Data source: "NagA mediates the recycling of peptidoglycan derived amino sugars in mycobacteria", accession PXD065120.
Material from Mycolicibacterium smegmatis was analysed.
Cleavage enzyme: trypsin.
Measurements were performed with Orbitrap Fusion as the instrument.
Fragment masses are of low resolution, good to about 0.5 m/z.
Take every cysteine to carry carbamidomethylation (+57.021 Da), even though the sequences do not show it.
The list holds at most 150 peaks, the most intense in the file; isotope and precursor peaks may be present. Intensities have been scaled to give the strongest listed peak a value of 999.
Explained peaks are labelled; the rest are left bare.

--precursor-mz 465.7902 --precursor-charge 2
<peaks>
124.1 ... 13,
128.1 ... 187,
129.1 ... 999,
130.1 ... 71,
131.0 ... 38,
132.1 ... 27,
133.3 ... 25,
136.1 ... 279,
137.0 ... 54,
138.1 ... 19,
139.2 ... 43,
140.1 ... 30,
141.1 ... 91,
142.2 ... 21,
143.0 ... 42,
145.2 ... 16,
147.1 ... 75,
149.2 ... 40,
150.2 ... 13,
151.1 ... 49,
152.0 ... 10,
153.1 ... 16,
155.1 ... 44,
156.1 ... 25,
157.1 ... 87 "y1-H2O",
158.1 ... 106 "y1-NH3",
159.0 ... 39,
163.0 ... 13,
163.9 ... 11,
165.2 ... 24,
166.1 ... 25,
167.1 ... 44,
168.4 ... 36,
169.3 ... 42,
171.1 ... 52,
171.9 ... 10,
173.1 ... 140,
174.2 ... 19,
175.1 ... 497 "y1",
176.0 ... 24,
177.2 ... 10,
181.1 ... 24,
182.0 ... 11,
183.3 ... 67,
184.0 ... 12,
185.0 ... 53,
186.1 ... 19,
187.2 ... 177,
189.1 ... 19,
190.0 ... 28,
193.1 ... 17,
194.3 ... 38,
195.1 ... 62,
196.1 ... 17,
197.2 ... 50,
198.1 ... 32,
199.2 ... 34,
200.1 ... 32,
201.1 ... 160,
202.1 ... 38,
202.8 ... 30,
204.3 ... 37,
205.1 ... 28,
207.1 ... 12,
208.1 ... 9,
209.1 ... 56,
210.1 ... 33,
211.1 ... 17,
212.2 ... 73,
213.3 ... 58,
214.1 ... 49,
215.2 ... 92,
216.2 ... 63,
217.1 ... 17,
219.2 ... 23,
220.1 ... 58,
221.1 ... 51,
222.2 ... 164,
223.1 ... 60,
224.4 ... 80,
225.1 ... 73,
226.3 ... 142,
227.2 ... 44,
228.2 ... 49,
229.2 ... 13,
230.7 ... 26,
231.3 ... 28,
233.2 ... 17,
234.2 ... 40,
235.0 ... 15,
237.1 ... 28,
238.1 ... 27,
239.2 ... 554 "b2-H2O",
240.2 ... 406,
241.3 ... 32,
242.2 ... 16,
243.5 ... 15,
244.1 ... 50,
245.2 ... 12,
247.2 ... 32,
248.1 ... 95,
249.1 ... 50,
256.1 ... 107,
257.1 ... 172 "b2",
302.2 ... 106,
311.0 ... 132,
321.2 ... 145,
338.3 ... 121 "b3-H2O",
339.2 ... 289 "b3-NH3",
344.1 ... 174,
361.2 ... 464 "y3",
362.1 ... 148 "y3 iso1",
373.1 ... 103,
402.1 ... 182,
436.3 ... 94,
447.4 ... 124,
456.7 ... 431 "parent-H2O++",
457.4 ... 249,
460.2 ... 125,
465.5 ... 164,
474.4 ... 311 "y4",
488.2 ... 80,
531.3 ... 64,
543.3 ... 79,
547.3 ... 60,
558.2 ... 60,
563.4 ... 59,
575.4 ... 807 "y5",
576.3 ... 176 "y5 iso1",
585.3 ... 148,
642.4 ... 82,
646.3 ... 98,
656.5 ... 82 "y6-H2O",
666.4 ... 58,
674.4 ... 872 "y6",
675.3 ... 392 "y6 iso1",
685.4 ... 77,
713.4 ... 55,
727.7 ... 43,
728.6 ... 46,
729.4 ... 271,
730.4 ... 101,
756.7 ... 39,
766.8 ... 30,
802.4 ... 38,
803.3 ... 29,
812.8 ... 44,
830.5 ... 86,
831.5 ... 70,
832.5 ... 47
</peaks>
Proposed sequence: QKVTLSVR
Chance of being right: 99%
Alternative assignments: none found
Formula: C40H75N13O12
Calculated monoisotopic mass: 929.5658 Da
Precursor mass error: +0.0 ppm
Share of listed intensity explained: 37%
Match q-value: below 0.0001
From protein: Type III restriction enzyme (MSMEI_1204, I7F7X4)
Position in protein: 352-359
Organism: Mycolicibacterium smegmatis
Stretches of unproven order: Q1-K2, S6-V7